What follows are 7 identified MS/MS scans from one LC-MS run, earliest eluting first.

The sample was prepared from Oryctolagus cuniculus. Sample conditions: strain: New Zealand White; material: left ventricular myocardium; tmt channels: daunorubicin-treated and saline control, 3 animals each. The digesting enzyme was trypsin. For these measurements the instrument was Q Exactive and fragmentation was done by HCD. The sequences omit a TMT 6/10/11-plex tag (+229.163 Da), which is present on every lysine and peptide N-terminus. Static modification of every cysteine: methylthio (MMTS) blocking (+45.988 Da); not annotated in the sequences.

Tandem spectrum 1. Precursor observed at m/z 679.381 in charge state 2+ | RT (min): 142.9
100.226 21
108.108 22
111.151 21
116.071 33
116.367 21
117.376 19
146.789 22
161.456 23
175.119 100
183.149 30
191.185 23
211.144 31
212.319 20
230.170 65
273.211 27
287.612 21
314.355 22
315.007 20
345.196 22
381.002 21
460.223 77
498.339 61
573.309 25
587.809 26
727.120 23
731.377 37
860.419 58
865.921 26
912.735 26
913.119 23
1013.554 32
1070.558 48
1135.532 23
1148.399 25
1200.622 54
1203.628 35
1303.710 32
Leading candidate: DDITGEPLIR
Probability: 99%
Alternative assignments: none
Explained intensity: 43% | Precursor neutral mass: 1356.747 Da
Marked peaks: 175.119 is y1; 498.339 is y4; 1013.554 is y9; 345.196 is b1; 460.223 is b2; 573.309 is b3; 731.377 is b5; 860.419 is b6; 1070.558 is b8; 230.170 is whole tag

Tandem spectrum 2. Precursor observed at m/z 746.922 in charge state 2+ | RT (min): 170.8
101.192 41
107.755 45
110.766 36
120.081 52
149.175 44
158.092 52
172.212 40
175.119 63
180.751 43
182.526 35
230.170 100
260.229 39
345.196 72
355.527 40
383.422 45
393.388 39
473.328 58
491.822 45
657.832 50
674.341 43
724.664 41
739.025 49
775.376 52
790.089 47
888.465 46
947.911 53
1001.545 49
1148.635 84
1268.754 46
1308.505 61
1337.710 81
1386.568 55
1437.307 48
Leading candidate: DAQSGSLLFIGR
Probability: 99%
Alternative assignments: none
Explained intensity: 29% | Precursor neutral mass: 1491.829 Da
Marked peaks: 175.119 is y1; 345.196 is b1; 775.376 is b6; 888.465 is b7; 1001.545 is b8; 158.092 is y1-NH3; 120.081 is Imm-F; 230.170 is whole tag

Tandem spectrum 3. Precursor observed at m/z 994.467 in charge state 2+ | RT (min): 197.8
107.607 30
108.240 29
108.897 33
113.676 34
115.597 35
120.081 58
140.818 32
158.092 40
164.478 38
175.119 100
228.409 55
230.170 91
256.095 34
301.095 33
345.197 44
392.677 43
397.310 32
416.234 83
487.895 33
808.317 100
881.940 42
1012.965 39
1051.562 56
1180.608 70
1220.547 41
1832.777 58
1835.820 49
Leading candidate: GECQDEGILFFQGNR
Probability: 90%
Alternative assignments: none
Explained intensity: 48% | Precursor neutral mass: 1986.919 Da
Marked peaks: 175.119 is y1; 1051.562 is y9; 1180.608 is y10; 416.234 is b2; 808.317 is b5; 1220.547 is b9; 158.092 is y1-NH3; 120.081 is Imm-F; 230.170 is whole tag

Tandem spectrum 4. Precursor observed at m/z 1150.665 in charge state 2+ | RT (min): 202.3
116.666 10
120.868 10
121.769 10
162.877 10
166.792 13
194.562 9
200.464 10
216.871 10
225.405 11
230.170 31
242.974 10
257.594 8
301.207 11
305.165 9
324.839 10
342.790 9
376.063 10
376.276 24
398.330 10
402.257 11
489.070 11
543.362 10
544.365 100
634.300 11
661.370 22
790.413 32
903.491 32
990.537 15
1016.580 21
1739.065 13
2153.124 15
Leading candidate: ATSTAELLVQGEEVVPAK
Probability: 90%
Alternative assignments: none
Explained intensity: 55% | Precursor neutral mass: 2299.315 Da
Marked peaks: 376.276 is y1; 544.365 is y3; 301.207 is b1; 402.257 is b2; 661.370 is b5; 790.413 is b6; 903.491 is b7; 1016.580 is b8; 230.170 is whole tag

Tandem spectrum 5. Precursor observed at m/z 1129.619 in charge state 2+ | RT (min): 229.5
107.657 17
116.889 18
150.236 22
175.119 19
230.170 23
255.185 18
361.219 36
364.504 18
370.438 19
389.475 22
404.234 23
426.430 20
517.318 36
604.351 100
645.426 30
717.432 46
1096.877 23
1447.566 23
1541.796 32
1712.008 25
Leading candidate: SSISIPGPPETLQVFDVSR
Probability: 90%
Alternative assignments: none
Explained intensity: 55% | Precursor neutral mass: 2257.223 Da
Marked peaks: 175.119 is y1; 361.219 is y3; 1541.796 is y14; 404.234 is b2; 517.318 is b3; 604.351 is b4; 717.432 is b5; 230.170 is whole tag

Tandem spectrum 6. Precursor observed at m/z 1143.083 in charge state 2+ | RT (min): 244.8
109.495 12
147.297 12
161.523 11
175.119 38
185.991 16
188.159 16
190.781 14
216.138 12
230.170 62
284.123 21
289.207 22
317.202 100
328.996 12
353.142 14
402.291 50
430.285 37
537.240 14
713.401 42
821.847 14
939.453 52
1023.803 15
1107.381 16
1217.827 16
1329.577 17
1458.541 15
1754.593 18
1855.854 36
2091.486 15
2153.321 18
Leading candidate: SLPADILYEDQQCLVFR
Probability: 90%
Alternative assignments: none
Explained intensity: 62% | Precursor neutral mass: 2284.151 Da
Marked peaks: 175.119 is y1; 939.453 is y7; 1855.854 is y15; 317.202 is b1; 430.285 is b2; 713.401 is b5; 289.207 is a1; 402.291 is a2; 284.123 is int. PAD; 230.170 is whole tag

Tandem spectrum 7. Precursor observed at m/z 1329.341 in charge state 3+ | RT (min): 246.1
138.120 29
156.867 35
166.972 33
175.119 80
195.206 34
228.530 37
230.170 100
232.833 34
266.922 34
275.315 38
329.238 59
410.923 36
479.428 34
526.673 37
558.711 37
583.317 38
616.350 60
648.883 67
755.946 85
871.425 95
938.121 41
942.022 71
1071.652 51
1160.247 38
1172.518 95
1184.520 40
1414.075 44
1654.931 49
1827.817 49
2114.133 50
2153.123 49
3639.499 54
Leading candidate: VTGEPKPEITWWFEGEILQDGEDYQYIER
Probability: 90%
Alternative assignments: none
Explained intensity: 47% | Precursor neutral mass: 3985.001 Da
Marked peaks: 175.119 is y1; 871.425 is y6; 1172.518 is y9; 1827.817 is y15; 329.238 is b1; 616.350 is b4; 648.883 is b8(2+); 755.946 is b10(2+); 942.022 is b12(2+); 230.170 is whole tag